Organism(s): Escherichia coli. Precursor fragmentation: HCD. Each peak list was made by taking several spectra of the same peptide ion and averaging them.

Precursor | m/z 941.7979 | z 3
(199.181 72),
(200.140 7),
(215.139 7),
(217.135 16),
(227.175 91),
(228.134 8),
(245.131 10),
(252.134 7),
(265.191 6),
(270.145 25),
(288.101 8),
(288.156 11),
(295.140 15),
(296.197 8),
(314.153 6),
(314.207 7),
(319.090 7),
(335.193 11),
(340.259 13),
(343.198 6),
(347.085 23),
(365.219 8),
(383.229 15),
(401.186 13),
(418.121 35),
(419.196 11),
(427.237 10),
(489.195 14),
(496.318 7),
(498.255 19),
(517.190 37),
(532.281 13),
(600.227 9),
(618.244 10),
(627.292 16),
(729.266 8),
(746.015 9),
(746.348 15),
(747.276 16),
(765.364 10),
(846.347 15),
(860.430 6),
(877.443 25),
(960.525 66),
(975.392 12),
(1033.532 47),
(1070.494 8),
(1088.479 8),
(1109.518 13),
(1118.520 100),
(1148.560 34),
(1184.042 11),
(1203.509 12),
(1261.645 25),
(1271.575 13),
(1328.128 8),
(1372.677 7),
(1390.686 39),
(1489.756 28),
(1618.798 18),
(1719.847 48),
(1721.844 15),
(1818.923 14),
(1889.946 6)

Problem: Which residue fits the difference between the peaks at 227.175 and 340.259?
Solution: gap=113.084; residue=leucine or isoleucine (L/I); residue mass=113.084

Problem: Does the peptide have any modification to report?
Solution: Yes. Modification entry: dioxidation on C9.

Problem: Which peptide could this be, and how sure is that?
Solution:
#1 ILLSSMPGC(+31.99)AVTEVEIDGVLHEYSTK | 90%
#2 ILLSSM(+31.99)PGCAVTEVEIDGVLHEYSTK | 5%
The site of the modification is ambiguous.

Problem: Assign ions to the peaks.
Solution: 199.181 -> a(2); 227.175 -> b(2); 270.145 -> int(LSS-H2O); 288.156 -> int(LSS); 296.197 -> int(LLS-H2O); 314.153 -> y(5)^2; 314.207 -> int(LLS); 335.193 -> y(3); 340.259 -> b(3); 419.196 -> int(LSSM); 496.318 -> b(5)-H2O; 498.255 -> y(4); 746.348 -> y(6)-H2O; 860.430 -> y(15)^2; 877.443 -> y(7); 1033.532 -> y(9); 1148.560 -> y(10); 1261.645 -> y(11); 1372.677 -> y(12)-H2O; 1390.686 -> y(12); 1489.756 -> y(13); 1618.798 -> y(14); 1719.847 -> y(15); 1818.923 -> y(16); 1889.946 -> y(17)

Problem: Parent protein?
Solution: DNA-directed RNA polymerase subunit alpha (rpoA, P0A7Z4), residues 46 to 71.

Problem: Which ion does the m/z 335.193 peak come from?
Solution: What appears at m/z 335.193 is y(3), namely the last 3 residues (STK), charge 1+.

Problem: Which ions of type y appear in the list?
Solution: y3, y4, y5, y7, y9, y10, y11, y12, y13, y14, y15, y16 and y17.

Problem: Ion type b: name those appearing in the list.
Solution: b2 and b3.